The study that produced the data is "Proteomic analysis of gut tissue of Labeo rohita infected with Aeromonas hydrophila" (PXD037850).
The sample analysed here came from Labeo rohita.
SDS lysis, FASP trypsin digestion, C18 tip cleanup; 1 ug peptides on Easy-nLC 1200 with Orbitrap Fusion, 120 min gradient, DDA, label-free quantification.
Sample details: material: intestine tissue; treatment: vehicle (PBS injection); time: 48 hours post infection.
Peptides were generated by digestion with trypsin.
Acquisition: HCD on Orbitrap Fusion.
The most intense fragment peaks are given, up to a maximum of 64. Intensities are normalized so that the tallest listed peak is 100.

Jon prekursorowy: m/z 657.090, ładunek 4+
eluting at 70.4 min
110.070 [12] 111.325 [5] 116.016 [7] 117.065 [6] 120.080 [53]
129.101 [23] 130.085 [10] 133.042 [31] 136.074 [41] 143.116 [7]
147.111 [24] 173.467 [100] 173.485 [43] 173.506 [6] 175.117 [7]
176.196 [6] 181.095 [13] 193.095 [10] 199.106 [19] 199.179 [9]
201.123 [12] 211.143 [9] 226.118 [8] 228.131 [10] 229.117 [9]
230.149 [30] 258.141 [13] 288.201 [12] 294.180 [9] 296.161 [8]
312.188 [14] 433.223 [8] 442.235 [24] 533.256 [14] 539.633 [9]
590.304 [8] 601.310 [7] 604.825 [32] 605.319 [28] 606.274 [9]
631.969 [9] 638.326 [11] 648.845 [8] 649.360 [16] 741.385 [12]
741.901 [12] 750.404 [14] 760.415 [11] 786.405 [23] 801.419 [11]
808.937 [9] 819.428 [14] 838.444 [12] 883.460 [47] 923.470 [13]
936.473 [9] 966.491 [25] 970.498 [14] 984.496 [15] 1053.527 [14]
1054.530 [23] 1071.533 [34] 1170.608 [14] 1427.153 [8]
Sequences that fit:
1. ILEHGVTSFC(cam)PTLVTSPPEIYHK - 90%
PTMs: carbamidomethylation on C10; Molecular formula: C120H185N29O35S; Theoretical neutral mass: 2624.3309 Da; Share of listed intensity explained: 49%; Cleavages seen: 10 of 22; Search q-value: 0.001; Order not fixed by the main ion series: I1-V6, S8-F9, P11-L13, P18-H22
Labelled peaks: 147.11 (y1), 786.41 (y6), 883.46 (y7), 442.24 (y7(2+)), 970.50 (y8), 1071.53 (y9), 1170.61 (y10), 741.39 (y13(2+)), 649.36 (b6), 750.40 (b7), 984.50 (b9), 129.10 (y1-H2O), 130.09 (y1-NH3), 433.22 (y7-H2O(2+)), 1053.53 (y9-H2O), 1054.53 (y9-NH3), 819.43 (b8-H2O), 966.49 (b9-H2O), 199.18 (a2), 258.14 (int(GVT)), 294.18 (int(PTL-H2O)), 312.19 (int(PTL)), 110.07 (Imm-H), 120.08 (Imm-F), 133.04 (Imm-C(cam)), 136.07 (Imm-Y)